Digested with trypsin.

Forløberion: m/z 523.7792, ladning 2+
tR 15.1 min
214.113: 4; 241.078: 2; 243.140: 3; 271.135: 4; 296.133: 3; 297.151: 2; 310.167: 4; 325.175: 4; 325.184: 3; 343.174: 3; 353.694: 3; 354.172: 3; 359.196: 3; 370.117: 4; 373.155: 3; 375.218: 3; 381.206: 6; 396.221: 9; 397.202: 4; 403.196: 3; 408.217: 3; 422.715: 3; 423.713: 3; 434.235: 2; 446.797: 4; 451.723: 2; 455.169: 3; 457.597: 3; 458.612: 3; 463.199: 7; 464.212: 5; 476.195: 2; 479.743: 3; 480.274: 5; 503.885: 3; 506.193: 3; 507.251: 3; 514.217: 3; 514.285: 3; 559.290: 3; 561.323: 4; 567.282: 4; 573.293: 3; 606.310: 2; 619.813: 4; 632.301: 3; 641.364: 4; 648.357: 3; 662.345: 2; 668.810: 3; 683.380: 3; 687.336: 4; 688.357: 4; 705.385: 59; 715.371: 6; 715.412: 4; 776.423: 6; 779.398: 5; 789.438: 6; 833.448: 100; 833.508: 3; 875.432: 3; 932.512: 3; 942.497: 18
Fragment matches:
  310.167 y2 +YK
  381.206 y3 +A
  480.274 y4 +V
  705.385 y6 +PQ
  776.423 y7 +A
  833.448 y8 +G
  932.512 y9 +V
  214.113 b2 +NV
  271.135 b3 +G
  567.282 b6 +APQ
  688.357 y6-NH3
  243.140 a3
  297.151 APQ internal
  325.184 PQV internal
  354.172 GAPQ internal
  396.221 APQV internal
Interpretation: NVGAPQVAYK (confidence 99%)
Formula: C47H75N13O14 | Theoretical neutral mass: 1045.5556 Da | Mass error: -11.3 ppm | Share of listed intensity explained: 56% | Backbone bonds with an ion: 7 of 9 | Specificity: one end was not made by the enzyme | Residues the ladder does not order: P5-Q6, Y9-K10